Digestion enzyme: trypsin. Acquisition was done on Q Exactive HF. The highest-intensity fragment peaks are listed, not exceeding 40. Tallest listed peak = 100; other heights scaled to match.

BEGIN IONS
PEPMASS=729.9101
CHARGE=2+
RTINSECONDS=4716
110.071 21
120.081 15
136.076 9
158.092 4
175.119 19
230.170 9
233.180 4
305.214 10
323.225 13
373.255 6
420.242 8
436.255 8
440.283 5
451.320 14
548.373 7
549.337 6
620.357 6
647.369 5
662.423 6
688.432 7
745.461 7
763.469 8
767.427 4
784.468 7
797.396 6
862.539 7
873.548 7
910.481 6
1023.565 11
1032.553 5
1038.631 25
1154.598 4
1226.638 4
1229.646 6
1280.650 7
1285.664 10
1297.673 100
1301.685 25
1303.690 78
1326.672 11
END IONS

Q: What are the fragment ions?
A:
175.119,y1
797.396,y6
910.481,y7
1023.565,y8
436.255,b1
549.337,b2
662.423,b3
763.469,b4
862.539,b5
158.092,y1-NH3
745.461,b4-H2O
136.076,imm(Y)
305.214,whole tag

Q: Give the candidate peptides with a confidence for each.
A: [TMTpro]-MLLTVYC[Carbamidomethyl]VR (fairly confident) / [TMTpro]-MLITVYC[Carbamidomethyl]VR (doubtful)

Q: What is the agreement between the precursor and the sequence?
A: Since the calculated m/z is 729.9102, the error works out to -0.2 ppm.